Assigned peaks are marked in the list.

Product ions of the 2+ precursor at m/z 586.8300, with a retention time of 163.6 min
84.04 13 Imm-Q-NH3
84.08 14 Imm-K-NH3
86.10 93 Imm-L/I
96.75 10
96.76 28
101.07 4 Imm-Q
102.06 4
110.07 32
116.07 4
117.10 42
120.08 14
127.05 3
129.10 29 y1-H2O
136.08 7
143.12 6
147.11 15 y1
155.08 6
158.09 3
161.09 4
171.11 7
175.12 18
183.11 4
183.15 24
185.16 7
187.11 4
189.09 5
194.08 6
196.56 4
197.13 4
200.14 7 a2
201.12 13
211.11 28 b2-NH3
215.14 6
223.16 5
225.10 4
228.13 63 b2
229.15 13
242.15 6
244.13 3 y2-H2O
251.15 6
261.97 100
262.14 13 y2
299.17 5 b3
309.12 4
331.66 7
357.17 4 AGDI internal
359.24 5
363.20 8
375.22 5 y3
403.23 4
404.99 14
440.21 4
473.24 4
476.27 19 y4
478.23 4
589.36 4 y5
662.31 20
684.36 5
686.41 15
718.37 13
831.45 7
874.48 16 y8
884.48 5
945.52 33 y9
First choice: VQAGDIITIDK
How sure: 0.99
Not ruled out: none in contention
Modified residues: none | Calculated monoisotopic mass: 1171.6449 Da | Cleavages seen: 7 of 10 | Residues whose order the peaks leave open: V1-Q2, G4-I6

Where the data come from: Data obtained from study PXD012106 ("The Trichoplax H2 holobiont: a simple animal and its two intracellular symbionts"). The sample comes from Trichoplax sp. H2. FASP digestion of pooled Trichoplax (10 or 30 animals), 0.8-3 ug peptide, nanoLC 75 cm C18 column with 460 min gradient, Q Exactive Plus. The sample: material: whole animals. Digestion was done with trypsin. MS/MS fragmentation: HCD.